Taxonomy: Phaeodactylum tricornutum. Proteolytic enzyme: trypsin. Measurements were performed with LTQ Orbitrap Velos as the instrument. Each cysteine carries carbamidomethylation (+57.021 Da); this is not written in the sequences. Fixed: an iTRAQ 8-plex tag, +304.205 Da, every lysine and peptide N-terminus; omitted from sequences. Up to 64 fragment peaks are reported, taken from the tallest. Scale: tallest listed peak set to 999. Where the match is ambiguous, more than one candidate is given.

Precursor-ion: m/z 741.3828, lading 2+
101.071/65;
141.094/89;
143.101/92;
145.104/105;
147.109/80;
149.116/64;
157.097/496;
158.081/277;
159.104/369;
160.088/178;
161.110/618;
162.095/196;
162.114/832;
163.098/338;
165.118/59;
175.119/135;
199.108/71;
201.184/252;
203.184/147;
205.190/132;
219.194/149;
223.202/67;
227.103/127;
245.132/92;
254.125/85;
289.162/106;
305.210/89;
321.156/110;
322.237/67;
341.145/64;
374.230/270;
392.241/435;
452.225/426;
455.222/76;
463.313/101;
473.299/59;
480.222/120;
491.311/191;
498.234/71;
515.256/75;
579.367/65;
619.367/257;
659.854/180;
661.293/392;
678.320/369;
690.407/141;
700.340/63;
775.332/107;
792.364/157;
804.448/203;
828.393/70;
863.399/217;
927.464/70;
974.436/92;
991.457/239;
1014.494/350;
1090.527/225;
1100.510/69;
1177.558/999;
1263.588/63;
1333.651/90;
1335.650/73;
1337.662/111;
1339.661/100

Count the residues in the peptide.
11 residues long.

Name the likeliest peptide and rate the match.
SVQANPEGGRY (secure)

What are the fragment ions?
452.225 is y4, 678.320 is y6, 792.364 is y7, 863.399 is y8, 991.457 is y9, 1090.527 is y10, 392.241 is b1, 491.311 is b2, 619.367 is b3, 690.407 is b4, 804.448 is b5, 321.156 is y2-NH3, 661.293 is y6-NH3, 775.332 is y7-NH3, 974.436 is y9-NH3, 473.299 is b2-H2O, 463.313 is a2, 341.145 is internal NPE, 101.071 is imm. Q, 305.210 is intact tag

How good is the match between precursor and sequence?
Taking 741.3861 as the calculated m/z, the error equals -4.5 ppm.

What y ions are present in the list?
y4, y6, y7, y8, y9 and y10.

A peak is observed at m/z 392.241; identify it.
Assignment for m/z 392.241: b1, i.e. the first residue (S), charge 1+.